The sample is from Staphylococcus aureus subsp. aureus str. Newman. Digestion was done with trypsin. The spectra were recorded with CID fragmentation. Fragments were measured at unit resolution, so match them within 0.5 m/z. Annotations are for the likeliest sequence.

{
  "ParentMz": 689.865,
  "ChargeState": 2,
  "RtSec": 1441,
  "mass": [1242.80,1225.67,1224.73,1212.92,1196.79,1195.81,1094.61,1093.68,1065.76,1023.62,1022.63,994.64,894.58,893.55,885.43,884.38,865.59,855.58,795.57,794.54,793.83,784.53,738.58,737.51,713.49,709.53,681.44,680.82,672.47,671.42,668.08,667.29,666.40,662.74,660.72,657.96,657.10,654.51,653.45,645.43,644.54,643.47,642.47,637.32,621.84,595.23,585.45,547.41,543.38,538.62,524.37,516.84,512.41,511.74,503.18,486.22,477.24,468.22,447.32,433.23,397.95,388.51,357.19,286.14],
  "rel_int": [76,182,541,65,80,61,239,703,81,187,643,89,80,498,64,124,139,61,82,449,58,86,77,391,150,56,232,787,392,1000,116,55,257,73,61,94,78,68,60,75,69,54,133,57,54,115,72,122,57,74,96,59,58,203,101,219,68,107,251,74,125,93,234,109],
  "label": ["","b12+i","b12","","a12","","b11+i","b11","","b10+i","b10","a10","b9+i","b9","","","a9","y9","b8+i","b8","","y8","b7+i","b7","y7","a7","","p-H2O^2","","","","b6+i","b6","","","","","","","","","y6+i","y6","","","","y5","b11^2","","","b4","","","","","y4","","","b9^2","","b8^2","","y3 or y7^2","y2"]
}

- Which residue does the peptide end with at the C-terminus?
  K, that is, lysine.

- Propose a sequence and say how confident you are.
  R(+10)QTQAAAGVEAMK(+8), probability 99%

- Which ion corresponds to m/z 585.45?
  m/z 585.45 is identified as y5, representing the last 5 residues (VEAMK), charge 1+.